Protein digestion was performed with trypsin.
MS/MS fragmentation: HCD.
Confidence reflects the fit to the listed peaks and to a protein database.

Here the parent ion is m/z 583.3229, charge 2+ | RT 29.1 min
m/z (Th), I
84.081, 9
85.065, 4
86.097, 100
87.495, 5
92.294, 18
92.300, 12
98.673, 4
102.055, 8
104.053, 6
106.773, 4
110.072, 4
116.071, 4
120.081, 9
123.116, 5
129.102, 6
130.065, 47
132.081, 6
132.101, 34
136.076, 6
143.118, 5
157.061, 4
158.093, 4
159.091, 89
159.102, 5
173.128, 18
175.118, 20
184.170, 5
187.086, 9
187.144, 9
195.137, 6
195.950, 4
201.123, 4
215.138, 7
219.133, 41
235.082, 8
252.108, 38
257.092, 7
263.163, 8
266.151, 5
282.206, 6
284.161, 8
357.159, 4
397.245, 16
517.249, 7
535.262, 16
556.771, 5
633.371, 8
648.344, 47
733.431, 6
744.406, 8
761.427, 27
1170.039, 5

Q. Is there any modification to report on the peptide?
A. The answer is no.

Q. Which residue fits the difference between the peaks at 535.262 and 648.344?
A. Measured gap 113.082 versus residue mass 113.084: a match to leucine or isoleucine (L/I).

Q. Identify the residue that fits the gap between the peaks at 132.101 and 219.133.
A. Measured gap 87.032 versus residue mass 87.032: a match to serine (S).

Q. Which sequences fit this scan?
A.
- NHPSVIIWSL [99%]

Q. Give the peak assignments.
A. 86.097 is immonium L/I, 159.091 is immonium W, 648.344 is b6+, 219.133 is y2+, 252.108 is b2+, 132.101 is y1+, 761.427 is b7+, 397.245 is int. PSVI, 535.262 is b5+, 235.082 is b2-NH3+, 284.161 is int. PSV, 744.406 is b7-NH3+, 517.249 is b5-H2O+, 733.431 is a7+, 266.151 is int. PSV-H2O, 201.123 is y2-H2O+, 110.072 is immonium H

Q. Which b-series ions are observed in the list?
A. b2, b5, b6 and b7.

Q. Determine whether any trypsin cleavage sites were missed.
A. No.